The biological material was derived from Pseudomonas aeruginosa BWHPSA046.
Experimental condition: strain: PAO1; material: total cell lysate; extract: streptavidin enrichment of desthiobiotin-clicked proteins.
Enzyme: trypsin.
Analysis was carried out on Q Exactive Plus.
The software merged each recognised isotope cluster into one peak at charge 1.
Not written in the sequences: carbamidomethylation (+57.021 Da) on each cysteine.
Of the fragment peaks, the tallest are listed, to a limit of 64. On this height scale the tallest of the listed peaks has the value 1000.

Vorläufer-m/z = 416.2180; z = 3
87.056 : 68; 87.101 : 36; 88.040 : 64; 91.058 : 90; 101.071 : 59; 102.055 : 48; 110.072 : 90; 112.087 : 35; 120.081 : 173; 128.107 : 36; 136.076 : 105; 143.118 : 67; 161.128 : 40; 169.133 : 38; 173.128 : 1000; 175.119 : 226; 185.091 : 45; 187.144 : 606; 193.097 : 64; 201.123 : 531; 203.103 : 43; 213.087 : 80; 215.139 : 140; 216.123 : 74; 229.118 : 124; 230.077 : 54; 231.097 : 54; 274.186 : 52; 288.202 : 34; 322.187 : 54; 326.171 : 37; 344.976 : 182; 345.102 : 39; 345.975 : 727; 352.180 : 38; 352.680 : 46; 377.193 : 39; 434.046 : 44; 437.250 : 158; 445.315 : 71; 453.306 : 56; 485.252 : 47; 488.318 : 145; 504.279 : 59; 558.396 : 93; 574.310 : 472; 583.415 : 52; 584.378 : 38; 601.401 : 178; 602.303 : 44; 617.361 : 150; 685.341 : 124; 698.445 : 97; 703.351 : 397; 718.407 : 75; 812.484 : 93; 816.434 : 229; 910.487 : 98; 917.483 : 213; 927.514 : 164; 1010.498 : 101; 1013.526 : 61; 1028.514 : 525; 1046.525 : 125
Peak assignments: y1 = 175.119, y2 = 274.186, y3 = 437.250, y4 = 574.310, y5 = 703.351, y5^2+ = 352.180, y6 = 816.434, y7 = 917.483, y8 = 1046.525, b2 = 201.123, y5-18 = 685.341, y8-18 = 1028.514, a2 = 173.128, internal TI-28 = 187.144, internal ET-28 = 203.103, internal ET-18 = 213.087, internal TI = 215.139, internal ET = 231.097, imm E = 102.055, imm H = 110.072, imm R-17 = 112.087, imm Y = 136.076
Best match: SLETIEHYVR (99%)
Modifications: none
Elemental formula: C55H87N15O18
Calculated mass: 1245.6354 Da
Error: -2.5 ppm
Intensity explained: 58%
Bonds covered: 8 of 9
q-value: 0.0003
Source protein: 1-(5-phosphoribosyl)-5-[(5-phosphoribosylamino)methylideneamino] imidazole-4-carboxamide isomerase (hisA, Q9HU43)
Residues: 86-95
Protein's organism: Pseudomonas aeruginosa
Order not shown by the fragments: S1-L2